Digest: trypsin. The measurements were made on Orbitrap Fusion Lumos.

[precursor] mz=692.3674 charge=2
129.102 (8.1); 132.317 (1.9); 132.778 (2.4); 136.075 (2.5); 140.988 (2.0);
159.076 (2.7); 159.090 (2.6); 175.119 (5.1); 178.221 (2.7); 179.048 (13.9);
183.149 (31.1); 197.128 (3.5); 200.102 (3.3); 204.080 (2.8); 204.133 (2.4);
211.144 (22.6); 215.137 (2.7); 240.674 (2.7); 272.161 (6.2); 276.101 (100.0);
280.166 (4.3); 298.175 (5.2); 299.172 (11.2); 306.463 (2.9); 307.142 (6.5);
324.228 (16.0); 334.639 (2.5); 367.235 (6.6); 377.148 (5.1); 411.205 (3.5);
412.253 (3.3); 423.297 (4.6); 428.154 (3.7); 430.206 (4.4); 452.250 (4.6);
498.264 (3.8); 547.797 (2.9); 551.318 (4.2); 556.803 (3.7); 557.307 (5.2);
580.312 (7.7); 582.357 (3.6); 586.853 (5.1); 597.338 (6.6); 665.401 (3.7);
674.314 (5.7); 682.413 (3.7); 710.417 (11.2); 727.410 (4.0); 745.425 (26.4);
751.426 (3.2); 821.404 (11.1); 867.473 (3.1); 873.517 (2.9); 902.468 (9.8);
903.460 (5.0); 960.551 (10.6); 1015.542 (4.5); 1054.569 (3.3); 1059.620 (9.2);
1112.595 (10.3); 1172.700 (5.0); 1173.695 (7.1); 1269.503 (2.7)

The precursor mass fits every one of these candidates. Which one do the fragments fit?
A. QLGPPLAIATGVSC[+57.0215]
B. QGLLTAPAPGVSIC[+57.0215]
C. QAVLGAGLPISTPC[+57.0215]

Option C. b and y ions matched in the spectrum: 2 for A, 3 for B and 9 for C.

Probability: 98%
Annotation: 179.05 y1; 200.10 b2; 276.10 y2; 280.17 internal PIS-H2O; 298.18 internal PIS; 299.17 b3; 324.23 internal LPI; 377.15 y3; 412.25 b4; 452.25 b5-NH3; 580.31 b7-NH3; 597.34 b7; 674.31 y6; 710.42 b8